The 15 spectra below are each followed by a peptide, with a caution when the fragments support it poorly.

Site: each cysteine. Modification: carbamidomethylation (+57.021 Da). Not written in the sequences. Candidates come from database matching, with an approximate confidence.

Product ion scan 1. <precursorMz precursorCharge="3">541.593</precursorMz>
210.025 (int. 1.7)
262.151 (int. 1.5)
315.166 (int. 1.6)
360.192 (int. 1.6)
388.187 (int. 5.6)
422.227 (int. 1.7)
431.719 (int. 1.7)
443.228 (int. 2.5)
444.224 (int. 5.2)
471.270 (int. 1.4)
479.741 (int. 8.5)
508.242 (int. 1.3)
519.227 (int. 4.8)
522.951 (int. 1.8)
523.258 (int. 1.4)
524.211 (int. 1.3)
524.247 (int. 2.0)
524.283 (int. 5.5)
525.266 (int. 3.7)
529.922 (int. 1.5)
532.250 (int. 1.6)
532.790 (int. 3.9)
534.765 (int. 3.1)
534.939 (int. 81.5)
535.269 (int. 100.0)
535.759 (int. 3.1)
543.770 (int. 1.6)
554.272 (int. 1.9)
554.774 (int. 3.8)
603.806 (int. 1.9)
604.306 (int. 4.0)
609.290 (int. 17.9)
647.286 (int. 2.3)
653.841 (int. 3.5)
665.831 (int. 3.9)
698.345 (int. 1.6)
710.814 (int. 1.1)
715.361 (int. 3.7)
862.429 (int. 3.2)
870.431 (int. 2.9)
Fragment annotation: 422.227 [y7++] | 479.741 [y8++ +D] | 543.770 [y9++ +Q] | 609.290 [y10++ +M] | 665.831 [y11++ +I] | 444.224 [y11+++] | 534.765 [y9-H2O++] | 388.187 [b3-H2O+] | 519.227 [b4-H2O+] | 647.286 [b5-H2O+]
Peptide call: EYIMQDGDIVHFR
Estimated confidence: high
Molecular formula: C72H107N19O22S
Observed mass: 1621.757 Da

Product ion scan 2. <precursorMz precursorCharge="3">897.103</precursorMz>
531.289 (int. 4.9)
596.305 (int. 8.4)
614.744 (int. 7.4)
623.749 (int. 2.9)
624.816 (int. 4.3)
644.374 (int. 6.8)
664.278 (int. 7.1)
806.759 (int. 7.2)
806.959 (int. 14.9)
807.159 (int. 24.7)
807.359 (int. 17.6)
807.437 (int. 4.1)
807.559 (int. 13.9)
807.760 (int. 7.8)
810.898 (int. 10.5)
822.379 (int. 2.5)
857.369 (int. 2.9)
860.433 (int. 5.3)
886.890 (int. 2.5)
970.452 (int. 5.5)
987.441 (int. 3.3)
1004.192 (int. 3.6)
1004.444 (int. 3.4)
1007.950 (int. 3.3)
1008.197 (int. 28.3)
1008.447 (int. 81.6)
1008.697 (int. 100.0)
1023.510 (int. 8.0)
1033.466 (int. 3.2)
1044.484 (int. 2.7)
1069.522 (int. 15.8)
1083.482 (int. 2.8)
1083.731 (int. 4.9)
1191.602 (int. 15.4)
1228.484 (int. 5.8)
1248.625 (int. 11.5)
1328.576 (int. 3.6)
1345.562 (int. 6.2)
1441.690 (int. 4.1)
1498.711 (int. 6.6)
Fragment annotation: 531.289 [y4+] | 644.374 [y5+ +L] | 807.437 [y6+ +Y] | 1023.510 [y8+ +ES] | 1191.602 [y10+ +PA] | 596.305 [y10++] | 1248.625 [y11+ +G] | 624.816 [y11++] | 810.898 [y15++] | 860.433 [y16++ +V] | 857.369 [b7+] | 970.452 [b8+ +L] | 1069.522 [b9+ +V] | 1441.690 [b13+] | 1498.711 [b14+ +G]
Peptide call: YKADESYLVGSDLGPAESYLNIER
Estimated confidence: high
Molecular formula: C119H181N29O42
Protein: Pyruvate carboxylase (pycA, A0A0H3JRU9)
Protein's organism: Staphylococcus aureus
Observed mass: 2688.287 Da

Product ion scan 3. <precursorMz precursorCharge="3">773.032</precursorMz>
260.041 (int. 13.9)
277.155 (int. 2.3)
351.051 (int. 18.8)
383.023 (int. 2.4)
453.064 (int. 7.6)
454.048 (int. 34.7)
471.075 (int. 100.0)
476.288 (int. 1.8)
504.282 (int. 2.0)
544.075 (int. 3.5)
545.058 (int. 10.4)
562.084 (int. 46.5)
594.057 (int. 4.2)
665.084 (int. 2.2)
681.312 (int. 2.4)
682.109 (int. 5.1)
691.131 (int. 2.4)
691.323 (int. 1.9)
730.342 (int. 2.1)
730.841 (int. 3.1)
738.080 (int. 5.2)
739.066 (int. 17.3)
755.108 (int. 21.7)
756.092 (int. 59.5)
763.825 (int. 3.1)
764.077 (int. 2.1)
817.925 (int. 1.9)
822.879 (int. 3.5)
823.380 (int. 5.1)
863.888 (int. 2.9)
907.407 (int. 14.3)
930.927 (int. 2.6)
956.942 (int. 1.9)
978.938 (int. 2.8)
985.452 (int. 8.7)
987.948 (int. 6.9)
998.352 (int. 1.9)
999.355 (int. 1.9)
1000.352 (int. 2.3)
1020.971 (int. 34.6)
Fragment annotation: 863.888 [y14++] | 907.407 [y15++ +S] | 956.942 [y16++ +V] | 985.452 [y17++ +G] | 1020.971 [y18++ +A] | 277.155 [b2+ +YL] | 504.282 [b5+ +AGV] | 476.288 [a5+]
Peptide call: YLAGVSAQYESEVVYHNMEK
Estimated confidence: high
Molecular formula: C103H153N25O34S
Protein: Iron-sulfur cluster assembly SufBD family protein SAV0846 (SAV0846, Q99VF9)
Protein's organism: Staphylococcus aureus
Observed mass: 2316.074 Da

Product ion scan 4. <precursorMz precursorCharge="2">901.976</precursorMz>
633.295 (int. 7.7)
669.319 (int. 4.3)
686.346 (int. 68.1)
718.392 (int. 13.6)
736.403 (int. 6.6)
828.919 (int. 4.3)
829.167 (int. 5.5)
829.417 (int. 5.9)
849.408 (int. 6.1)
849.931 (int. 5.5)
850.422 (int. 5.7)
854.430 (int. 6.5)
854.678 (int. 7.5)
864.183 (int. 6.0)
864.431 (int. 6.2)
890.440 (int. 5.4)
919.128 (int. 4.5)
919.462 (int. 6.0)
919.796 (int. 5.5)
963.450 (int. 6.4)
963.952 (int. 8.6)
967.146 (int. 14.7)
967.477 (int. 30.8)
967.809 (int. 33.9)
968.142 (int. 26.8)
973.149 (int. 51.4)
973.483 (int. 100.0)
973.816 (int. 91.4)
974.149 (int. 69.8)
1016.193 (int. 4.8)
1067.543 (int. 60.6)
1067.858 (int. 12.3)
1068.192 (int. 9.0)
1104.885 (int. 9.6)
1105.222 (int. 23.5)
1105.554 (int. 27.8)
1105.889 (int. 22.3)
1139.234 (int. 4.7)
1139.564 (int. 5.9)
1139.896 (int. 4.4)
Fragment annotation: 1067.543 [y10+] | 736.403 [b7+] | 718.392 [b7-H2O+]
Peptide call: FVGFATLPINEPEAAAR
Estimated confidence: low
Observed mass: 1801.937 Da

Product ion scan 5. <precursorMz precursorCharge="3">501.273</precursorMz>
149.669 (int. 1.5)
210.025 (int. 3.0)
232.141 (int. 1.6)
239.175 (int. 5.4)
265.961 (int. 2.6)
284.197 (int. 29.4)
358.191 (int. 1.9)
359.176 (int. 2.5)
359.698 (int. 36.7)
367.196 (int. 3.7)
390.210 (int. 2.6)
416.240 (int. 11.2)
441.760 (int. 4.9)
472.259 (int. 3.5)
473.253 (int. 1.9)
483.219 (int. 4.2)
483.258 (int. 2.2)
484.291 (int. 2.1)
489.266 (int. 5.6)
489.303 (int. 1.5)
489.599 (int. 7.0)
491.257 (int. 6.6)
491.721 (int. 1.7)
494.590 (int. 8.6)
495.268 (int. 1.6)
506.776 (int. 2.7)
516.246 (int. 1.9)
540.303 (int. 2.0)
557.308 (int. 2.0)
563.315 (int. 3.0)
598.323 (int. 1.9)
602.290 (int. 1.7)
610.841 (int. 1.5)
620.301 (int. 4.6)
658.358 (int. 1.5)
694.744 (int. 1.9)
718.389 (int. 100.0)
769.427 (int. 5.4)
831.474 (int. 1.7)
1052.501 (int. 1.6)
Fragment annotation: 390.210 [y3+ +TNR] | 491.257 [y4+ +T] | 620.301 [y5+ +E] | 367.196 [y6++ +I] | 359.176 [b3+ +MNL] | 472.259 [b4+ +I] | 769.427 [b7+ +PTV] | 602.290 [y5-H2O+] | 358.191 [y6-H2O++] | 506.776 [y9-H2O++] | 563.315 [y10-H2O++] | 495.268 [precursor-H2O+++]
Peptide call: MNLIPTVIETTNR
Estimated confidence: high
Molecular formula: C64H112N18O21S
Protein: ATP-dependent Clp protease proteolytic subunit (clpP, P63785)
Protein's organism: Staphylococcus aureus
Observed mass: 1500.797 Da

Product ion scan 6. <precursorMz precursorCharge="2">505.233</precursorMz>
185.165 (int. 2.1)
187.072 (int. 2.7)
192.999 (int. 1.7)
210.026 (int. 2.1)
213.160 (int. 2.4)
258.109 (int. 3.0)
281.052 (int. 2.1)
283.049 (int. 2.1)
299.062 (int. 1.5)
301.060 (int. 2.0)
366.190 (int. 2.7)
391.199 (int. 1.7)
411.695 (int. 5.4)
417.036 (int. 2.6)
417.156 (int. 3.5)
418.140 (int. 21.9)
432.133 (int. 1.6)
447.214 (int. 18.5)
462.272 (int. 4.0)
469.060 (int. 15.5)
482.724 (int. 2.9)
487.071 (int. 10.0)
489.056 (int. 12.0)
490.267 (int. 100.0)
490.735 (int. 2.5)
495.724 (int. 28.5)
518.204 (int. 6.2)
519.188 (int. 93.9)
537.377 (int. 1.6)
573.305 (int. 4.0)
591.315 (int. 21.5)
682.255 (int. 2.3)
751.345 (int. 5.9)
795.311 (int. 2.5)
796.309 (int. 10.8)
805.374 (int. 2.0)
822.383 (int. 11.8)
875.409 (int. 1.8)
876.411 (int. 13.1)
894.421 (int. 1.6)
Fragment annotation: 894.421 [y7+] | 876.411 [y7-H2O+]
Peptide call: DFDVETQR
Estimated confidence: low
Observed mass: 1008.451 Da

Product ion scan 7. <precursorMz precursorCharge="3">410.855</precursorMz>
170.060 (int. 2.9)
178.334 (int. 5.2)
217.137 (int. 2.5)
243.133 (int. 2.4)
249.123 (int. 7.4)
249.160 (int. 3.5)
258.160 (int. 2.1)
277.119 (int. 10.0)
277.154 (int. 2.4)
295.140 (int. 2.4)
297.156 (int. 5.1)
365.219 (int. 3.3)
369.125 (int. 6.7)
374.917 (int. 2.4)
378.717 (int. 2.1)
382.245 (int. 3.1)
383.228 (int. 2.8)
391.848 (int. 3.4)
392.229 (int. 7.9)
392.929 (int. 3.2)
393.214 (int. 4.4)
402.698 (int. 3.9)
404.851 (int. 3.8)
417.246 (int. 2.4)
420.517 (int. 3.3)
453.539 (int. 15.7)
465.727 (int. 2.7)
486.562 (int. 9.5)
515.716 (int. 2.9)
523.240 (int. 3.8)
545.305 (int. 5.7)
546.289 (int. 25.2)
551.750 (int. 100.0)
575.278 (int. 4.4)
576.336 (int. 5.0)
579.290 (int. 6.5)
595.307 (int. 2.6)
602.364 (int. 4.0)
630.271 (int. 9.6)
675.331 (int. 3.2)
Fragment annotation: 465.727 [y7++] | 523.240 [y8++ +D] | 551.750 [y9++ +G] | 391.848 [y10+++ +A] | 404.851 [precursor-H2O+++]
Peptide call: GAGDENFDHLR
Estimated confidence: high
Molecular formula: C51H75N17O19
Protein: Probable transcriptional regulatory protein SAV0669 (SAV0669, P67181)
Protein's organism: Staphylococcus aureus
Observed mass: 1229.543 Da

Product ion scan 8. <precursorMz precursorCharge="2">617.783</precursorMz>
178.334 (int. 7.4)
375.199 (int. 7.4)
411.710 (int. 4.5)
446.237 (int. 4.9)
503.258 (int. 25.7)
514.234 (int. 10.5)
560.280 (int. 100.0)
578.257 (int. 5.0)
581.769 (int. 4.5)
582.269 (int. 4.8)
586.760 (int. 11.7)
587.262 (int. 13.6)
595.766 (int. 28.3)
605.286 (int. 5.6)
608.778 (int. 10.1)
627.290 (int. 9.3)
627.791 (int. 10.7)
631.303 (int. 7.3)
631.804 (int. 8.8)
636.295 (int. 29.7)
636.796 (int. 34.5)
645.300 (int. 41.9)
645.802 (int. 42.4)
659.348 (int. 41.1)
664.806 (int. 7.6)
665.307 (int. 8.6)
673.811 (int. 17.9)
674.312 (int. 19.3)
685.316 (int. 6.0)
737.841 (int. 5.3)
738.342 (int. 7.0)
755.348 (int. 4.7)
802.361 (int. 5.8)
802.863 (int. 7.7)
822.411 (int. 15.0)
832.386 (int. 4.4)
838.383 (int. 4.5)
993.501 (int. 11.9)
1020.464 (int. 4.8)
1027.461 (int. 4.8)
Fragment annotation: 685.316 [y7+] | 832.386 [y8+ +F] | 1020.464 [y10+ +ST] | 608.778 [precursor-H2O++]
Peptide call: VDSTFSYSSGGK
Estimated confidence: high
Molecular formula: C53H79N13O21
Protein: Uncharacterized leukocidin-like protein 2 (SAV2005, Q931I5)
Protein's organism: Staphylococcus aureus
Observed mass: 1233.551 Da

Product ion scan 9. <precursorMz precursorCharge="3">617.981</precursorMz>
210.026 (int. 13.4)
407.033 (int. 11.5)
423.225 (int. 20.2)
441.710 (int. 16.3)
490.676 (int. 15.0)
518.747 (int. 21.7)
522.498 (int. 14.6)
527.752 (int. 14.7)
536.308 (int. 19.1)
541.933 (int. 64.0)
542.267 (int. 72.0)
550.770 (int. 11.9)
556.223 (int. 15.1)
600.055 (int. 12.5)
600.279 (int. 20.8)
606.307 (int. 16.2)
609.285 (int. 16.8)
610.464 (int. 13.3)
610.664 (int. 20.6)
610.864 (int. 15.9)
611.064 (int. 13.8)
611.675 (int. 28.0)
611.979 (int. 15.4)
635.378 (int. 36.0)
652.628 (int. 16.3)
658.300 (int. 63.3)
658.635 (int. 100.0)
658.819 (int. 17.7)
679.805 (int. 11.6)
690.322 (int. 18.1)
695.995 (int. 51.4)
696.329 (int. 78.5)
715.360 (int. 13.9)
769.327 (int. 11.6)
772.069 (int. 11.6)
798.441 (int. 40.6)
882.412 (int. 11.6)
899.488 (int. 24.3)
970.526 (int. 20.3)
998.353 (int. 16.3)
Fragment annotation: 423.225 [y3+ +FEK] | 536.308 [y4+ +L] | 635.378 [y5+ +V] | 798.441 [y6+ +Y] | 899.488 [y7+ +T] | 970.526 [y8+ +A] | 882.412 [b7+] | 441.710 [b7++] | 527.752 [b9++ +AT] | 609.285 [b10++ +Y] | 658.819 [b11++ +V] | 715.360 [b12++ +L] | 518.747 [b9-H2O++] | 600.279 [b10-H2O++] | 611.979 [precursor-H2O+++] | 769.327 [PHQDYQ internal]
Peptide call: IPHQDYQATYVLFEK
Estimated confidence: high
Molecular formula: C87H126N20O25
Observed mass: 1850.921 Da

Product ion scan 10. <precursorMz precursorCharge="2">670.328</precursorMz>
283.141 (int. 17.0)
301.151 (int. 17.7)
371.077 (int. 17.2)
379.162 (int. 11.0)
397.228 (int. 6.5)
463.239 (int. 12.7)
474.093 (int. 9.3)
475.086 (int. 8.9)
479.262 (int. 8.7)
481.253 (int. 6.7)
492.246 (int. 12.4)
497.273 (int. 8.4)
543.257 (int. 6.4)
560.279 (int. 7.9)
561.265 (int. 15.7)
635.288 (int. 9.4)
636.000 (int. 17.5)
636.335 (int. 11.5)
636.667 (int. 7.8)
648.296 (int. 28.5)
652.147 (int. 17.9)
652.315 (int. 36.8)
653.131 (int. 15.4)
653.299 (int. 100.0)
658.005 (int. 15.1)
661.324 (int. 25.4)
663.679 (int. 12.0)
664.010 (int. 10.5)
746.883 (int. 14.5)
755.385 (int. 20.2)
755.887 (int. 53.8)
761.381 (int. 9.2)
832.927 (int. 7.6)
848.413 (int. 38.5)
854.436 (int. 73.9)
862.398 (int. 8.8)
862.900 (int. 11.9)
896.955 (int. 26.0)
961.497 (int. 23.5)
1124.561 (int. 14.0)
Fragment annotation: 561.265 [y4+] | 648.296 [y5+ +S] | 761.381 [y6+ +I] | 848.413 [y7+ +S] | 961.497 [y8+ +I] | 481.253 [y8++] | 1124.561 [y9+ +Y] | 379.162 [b3+ +NTY] | 492.246 [b4+ +I] | 543.257 [y4-H2O+] | 661.324 [precursor-H2O++]
Peptide call: NTYISISEEQR
Estimated confidence: very high
Molecular formula: C56H90N16O22
Protein: HTH-type transcriptional regulator SarS (sarS, Q7A2Y8)
Protein's organism: Staphylococcus aureus
Observed mass: 1338.641 Da

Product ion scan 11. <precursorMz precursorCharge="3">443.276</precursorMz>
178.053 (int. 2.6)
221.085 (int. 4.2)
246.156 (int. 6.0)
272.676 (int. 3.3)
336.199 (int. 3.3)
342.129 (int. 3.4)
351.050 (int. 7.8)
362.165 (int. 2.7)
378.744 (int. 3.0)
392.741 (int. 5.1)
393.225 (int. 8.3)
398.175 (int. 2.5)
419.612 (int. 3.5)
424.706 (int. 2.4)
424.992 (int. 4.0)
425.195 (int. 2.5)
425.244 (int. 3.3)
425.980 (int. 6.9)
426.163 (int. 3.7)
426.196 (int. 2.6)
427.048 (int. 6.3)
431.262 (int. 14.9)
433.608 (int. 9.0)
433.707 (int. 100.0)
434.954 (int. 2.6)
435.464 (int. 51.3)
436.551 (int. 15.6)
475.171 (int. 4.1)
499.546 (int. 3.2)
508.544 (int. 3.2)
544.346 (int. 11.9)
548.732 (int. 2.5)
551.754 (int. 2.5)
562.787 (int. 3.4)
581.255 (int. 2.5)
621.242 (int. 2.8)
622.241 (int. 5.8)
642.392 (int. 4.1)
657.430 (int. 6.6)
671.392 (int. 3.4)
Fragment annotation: 431.262 [y5+] | 544.346 [y6+ +I] | 272.676 [y6++] | 657.430 [y7+ +L] | 671.392 [b6+] | 336.199 [b6++] | 392.741 [b7++ +L]
Peptide call: SKKPVMLIGVGAK
Estimated confidence: high
Molecular formula: C60H110N16O15S
Observed mass: 1326.806 Da

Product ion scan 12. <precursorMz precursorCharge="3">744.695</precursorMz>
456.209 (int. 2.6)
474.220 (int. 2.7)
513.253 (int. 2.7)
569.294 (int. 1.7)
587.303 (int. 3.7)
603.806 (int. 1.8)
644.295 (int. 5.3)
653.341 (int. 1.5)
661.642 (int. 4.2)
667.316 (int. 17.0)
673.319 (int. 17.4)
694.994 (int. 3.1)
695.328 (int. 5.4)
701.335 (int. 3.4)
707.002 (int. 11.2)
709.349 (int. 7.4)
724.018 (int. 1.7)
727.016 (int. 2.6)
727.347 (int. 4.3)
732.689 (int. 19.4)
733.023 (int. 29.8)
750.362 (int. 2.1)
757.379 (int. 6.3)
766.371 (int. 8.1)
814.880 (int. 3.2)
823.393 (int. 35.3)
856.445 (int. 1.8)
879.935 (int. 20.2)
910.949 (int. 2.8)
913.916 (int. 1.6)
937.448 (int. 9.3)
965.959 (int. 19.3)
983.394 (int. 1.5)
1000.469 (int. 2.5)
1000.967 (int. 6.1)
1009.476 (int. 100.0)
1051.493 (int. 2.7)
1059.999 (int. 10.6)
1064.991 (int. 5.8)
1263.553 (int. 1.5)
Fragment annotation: 513.253 [y4+] | 644.295 [y5+ +M] | 757.379 [y6+ +I] | 856.445 [y7+ +V] | 709.349 [y12++] | 766.371 [y13++ +N] | 823.393 [y14++ +N] | 879.935 [y15++ +I] | 937.448 [y16++ +D] | 965.959 [y17++ +G] | 1009.476 [y18++ +S] | 673.319 [y18+++] | 1059.999 [y19++ +T] | 707.002 [y19+++] | 474.220 [b5+] | 587.303 [b6+ +I] | 1263.553 [b12+] | 814.880 [y14-NH3++] | 1000.469 [y18-H2O++] | 1000.967 [y18-NH3++] | 1051.493 [y19-NH3++] | 456.209 [b5-H2O+] | 569.294 [b6-H2O+]
Peptide call: ITSGDINNGEFDLVIMSNHR
Estimated confidence: very high
Molecular formula: C94H150N28O33S
Observed mass: 2231.063 Da

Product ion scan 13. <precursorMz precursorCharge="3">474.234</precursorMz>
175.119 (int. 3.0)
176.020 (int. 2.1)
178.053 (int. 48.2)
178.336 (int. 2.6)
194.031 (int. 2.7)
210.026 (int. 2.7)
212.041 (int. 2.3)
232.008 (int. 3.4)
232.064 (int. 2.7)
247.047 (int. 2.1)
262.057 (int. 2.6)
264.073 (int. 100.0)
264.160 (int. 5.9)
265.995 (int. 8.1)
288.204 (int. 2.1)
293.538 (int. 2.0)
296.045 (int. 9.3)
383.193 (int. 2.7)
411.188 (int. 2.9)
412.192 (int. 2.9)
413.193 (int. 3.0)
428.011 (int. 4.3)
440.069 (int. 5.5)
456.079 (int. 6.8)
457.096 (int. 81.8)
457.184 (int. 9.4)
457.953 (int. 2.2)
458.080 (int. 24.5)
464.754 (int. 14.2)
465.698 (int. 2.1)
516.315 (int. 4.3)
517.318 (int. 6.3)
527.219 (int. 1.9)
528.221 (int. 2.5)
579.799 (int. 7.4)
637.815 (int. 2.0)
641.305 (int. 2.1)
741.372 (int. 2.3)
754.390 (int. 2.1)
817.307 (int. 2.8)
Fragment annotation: 175.119 [y1+ +R] | 579.799 [y10++]
Peptide call: FDDVIISHGFDR
Estimated confidence: low
Observed mass: 1419.680 Da

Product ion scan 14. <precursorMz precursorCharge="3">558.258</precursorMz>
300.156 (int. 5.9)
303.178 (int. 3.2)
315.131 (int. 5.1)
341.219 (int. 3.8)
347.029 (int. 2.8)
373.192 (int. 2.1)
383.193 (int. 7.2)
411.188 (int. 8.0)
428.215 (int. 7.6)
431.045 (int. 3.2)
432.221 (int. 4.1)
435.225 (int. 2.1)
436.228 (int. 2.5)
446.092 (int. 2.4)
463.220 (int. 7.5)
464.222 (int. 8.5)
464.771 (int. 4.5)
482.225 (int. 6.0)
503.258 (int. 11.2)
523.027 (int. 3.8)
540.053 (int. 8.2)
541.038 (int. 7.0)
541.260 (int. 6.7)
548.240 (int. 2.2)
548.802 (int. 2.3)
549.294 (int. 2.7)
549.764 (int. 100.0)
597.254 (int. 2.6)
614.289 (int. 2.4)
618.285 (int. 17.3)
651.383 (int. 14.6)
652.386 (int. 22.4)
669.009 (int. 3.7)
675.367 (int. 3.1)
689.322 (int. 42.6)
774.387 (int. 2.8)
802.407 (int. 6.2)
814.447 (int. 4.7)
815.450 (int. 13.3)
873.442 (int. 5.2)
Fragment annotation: 303.178 [y2+ +QR] | 432.221 [y3+ +E] | 503.258 [y4+ +A] | 618.285 [y5+ +D] | 689.322 [y6+ +A] | 802.407 [y7+ +I] | 873.442 [y8+ +A] | 300.156 [IAD internal] | 428.215 [ANLE internal]
Peptide call: [Gln->pyro-Glu]-QCANLETAIADAEQR
Estimated confidence: very high
Molecular formula: C67H109N21O27S
Observed mass: 1671.752 Da

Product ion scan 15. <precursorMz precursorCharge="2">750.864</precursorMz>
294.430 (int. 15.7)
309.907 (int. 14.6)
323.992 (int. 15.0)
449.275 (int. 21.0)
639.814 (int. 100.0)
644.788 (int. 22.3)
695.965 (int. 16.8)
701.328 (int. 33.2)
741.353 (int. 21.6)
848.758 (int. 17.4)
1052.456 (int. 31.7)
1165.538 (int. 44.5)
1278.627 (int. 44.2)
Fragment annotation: 449.275 [y4+] | 1052.456 [b10+] | 1165.538 [b11+ +L] | 1278.627 [b12+ +I]
Peptide call: DGYGQTESTLLIGF
Estimated confidence: low
Observed mass: 1499.713 Da

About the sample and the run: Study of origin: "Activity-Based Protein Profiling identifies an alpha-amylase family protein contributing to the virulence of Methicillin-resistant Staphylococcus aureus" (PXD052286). Organism(s): Staphylococcus aureus. Recorded for this sample: strain: USA300 JE2; material: cells; medium: tryptic soy agar with 100 mM MgCl2; time: 24 h growth; extract: streptavidin enrichment of probe-labelled proteins. Peptides were generated by digestion with trypsin. MS/MS on LTQ Orbitrap, fragmentation by CID.